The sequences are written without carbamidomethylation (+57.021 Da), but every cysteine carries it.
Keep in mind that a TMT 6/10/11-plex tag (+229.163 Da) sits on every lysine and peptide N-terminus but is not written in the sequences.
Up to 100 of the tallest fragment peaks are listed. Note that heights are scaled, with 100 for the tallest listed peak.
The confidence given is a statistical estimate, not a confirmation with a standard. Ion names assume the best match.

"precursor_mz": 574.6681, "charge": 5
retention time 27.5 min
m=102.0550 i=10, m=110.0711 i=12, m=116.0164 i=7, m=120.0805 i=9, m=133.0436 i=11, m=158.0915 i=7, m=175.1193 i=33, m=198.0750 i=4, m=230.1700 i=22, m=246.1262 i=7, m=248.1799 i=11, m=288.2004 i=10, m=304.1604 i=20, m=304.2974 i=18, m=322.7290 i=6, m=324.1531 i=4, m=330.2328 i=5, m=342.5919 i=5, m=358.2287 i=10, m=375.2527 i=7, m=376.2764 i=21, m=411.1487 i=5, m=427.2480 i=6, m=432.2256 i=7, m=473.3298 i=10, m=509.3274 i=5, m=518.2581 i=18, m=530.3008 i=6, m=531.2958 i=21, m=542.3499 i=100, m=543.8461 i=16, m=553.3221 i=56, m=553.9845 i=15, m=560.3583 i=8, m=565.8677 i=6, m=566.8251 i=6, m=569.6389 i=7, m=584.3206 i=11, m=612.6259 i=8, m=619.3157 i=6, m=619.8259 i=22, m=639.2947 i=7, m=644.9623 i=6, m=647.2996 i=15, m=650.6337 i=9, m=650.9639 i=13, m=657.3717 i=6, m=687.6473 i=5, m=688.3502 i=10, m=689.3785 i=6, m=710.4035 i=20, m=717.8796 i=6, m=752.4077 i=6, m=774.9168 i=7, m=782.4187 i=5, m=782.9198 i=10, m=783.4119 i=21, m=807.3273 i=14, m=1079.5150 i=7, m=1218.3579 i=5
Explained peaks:
102.06 → Imm-E
110.07 → Imm-H
120.08 → Imm-F
133.04 → Imm-C(cam)
230.17 → whole tag
330.23 → a2
358.23 → b2
376.28 → y1
518.26 → b3
612.63 → y13+++
619.83 → y8++
647.30 → b4
650.63 → y14+++
650.96 → y14+++ isotope
688.35 → y9++
807.33 → b5
Interpretation: AGCECLNESDEHGFDNCLRK
Est. probability: 90%
Modified residues: only the fixed ones | Formula: C111[13C]8H187N33[15N]2O41S3 | Monoisotopic mass: 2868.2995 Da | Intensity explained: 28% | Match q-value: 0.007 | Protein match: Thioredoxin-like protein 1 (Txnl1, Q920J4) | Species: Rattus norvegicus | Neutral mass: 2868.304 Da | Order taken from the database: A1-G2, E8-E11, G13-R19

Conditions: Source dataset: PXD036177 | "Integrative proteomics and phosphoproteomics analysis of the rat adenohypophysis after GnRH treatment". The sample was obtained from Rattus norvegicus. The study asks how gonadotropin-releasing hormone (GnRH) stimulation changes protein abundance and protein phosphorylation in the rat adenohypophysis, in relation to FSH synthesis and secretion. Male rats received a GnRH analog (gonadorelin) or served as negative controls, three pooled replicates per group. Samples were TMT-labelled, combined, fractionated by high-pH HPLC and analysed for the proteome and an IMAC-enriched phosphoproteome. Sample conditions: material: adenohypophysis; multiplexed conditions: negative control and GnRH (gonadorelin) treated. Cleaved with trypsin. These are HCD spectra acquired on Q Exactive HF.